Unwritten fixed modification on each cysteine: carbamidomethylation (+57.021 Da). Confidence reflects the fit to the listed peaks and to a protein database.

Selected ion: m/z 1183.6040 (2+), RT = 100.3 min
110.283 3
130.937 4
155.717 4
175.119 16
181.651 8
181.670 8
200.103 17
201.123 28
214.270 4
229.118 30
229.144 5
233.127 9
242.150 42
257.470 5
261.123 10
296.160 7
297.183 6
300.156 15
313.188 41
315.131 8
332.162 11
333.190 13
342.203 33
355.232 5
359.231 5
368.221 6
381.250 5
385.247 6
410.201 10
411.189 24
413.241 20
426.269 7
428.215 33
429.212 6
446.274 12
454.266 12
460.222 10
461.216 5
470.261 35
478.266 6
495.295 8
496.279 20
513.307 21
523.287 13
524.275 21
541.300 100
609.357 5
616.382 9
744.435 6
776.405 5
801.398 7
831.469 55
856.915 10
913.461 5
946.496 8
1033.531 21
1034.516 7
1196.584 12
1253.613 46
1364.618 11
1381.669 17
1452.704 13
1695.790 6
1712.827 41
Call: DIIQALPYAQGYSDSQGILSAR (0.99)
Mass error: +0.9 ppm
Matched intensity: 73%
Bonds covered: 17 of 21
Measured neutral mass: 2365.193 Da
Order not fixed by the main ion series: D1-I2, P7-Y8, G17-I18, S20-A21
Assignments: {"175.119": "y1 +R", "333.190": "y3 +SA", "446.274": "y4 +L", "616.382": "y6 +GI", "744.435": "y7 +Q", "831.469": "y8 +S", "946.496": "y9 +D", "1033.531": "y10 +S", "1196.584": "y11 +Y", "1253.613": "y12 +G", "1381.669": "y13 +Q", "1452.704": "y14 +A", "1712.827": "y16 +PY", "856.915": "y16^2+", "913.461": "y17^2+ +L", "229.118": "b2 +DI", "342.203": "b3 +I", "470.261": "b4 +Q", "541.300": "b5 +A", "1695.790": "y16-17", "523.287": "b5-18", "524.275": "b5-17", "201.123": "a2", "513.307": "a5", "200.103": "int. QA", "233.127": "int. PY-28", "242.150": "int. IQ", "261.123": "int. PY", "313.188": "int. IQA", "332.162": "int. PYA", "355.232": "int. IIQ", "385.247": "int. ILSA", "426.269": "int. IIQA", "460.222": "int. PYAQ"}

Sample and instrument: The sample material stems from Mycobacterium tuberculosis H37Rv. Proteins were cut into peptides with trypsin. Spectrometer: Orbitrap Eclipse.